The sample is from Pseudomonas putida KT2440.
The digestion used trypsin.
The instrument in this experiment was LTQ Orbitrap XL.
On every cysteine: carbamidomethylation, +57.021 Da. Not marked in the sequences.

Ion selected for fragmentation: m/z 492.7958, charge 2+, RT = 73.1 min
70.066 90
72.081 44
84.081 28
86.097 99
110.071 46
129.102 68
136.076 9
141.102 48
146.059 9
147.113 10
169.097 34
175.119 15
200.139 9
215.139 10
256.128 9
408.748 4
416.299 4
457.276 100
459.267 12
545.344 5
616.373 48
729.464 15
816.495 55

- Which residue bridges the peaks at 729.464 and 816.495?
  They sit 87.031 apart, and that matches serine (S) (residue mass 87.032).

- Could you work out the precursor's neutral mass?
  By the relation M = (m/z − 1.00728) × 2, M is 983.577 Da.

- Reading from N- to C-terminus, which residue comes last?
  It is lysine (K).

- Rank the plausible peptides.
  APSLAELRK
Conf.: very high, 99%

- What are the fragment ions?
  457.276 → y8 2+
86.097 → immonium L/I
70.066 → immonium P
129.102 → y1-H2O
816.495 → y7
141.102 → a2
616.373 → y5
169.097 → b2
84.081 → immonium K-NH3
729.464 → y6
147.113 → y1
256.128 → b3
545.344 → y4
416.299 → y3
408.748 → y7 2+

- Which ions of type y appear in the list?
  y1, y3, y4, y5, y6, y7 and y8.